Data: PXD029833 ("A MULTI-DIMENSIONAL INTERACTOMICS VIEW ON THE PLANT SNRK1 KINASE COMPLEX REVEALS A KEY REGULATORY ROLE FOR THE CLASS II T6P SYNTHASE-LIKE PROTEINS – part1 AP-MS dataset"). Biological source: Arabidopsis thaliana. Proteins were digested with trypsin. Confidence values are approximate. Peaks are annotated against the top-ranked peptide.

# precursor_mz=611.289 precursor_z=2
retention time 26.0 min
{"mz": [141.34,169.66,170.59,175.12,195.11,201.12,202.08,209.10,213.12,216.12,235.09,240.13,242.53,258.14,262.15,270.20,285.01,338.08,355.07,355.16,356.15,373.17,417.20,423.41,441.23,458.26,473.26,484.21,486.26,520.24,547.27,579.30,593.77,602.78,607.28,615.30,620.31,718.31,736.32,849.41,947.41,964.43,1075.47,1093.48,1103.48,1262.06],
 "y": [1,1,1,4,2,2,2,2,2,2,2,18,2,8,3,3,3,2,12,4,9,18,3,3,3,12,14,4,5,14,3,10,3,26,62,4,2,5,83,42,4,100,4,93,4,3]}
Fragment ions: 175.12 [y1], 262.15 [y2], 607.28 [y6], 736.32 [y7], 849.41 [y8], 964.43 [y9], 1093.48 [y10], 258.14 [b2], 373.17 [b3], 486.26 [b4], 615.30 [b5], 718.31 [y7-18], 947.41 [y9-17], 1075.47 [y10-18], 240.13 [b2-18], 355.16 [b3-18], 356.15 [b3-17], 458.26 [a4], 602.78 [precursor-17^2], 202.08 [SN internal]
Putative peptide: KEDIESGSNSR
How sure: 0.99
PTMs: none
Monoisotopic mass: 1220.5633 Da
Share of listed intensity explained: 83%
Cleavages seen: 7 of 10
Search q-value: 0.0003
Precursor neutral mass: 1220.563 Da
Order not fixed by the main ion series: S6-N9